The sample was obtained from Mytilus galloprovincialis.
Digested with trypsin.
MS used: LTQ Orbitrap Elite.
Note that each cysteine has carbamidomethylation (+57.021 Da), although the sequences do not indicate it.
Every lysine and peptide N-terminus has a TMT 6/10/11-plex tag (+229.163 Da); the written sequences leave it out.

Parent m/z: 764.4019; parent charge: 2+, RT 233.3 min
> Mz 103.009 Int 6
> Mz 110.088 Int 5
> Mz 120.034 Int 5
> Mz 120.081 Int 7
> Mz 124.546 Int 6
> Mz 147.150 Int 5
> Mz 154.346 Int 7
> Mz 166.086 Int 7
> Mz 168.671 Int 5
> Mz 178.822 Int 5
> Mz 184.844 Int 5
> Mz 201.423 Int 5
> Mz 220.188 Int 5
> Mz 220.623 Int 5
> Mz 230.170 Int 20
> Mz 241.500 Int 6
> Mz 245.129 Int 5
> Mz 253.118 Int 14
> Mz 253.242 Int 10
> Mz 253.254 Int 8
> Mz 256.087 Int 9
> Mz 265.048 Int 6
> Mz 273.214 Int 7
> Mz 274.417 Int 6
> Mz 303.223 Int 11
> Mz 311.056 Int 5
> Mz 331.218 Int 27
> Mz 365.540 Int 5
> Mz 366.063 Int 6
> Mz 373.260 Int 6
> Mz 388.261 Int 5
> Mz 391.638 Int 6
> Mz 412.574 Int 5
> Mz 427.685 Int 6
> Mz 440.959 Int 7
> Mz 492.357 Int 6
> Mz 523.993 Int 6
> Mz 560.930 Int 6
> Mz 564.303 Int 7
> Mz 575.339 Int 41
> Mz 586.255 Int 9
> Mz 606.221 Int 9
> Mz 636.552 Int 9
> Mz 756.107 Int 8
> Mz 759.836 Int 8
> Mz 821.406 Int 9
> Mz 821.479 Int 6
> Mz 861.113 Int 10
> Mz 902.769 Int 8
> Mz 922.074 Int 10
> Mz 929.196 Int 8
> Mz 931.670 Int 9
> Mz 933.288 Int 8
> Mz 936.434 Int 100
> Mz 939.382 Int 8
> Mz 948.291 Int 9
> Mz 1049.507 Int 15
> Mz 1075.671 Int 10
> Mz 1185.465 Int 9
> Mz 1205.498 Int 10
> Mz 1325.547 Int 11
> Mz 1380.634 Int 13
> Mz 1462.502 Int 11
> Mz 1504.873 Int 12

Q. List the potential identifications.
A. TPFMDDIILSF (99%)

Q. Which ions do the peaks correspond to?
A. 120.081 (imm. F); 166.086 (y1); 230.170 (cleaved tag); 253.118 (y2); 303.223 (a1); 331.218 (b1); 575.339 (b3); 606.221 (internal-PFMDD); 821.406 (b5); 936.434 (b6)

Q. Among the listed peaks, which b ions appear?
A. b1, b3, b5 and b6.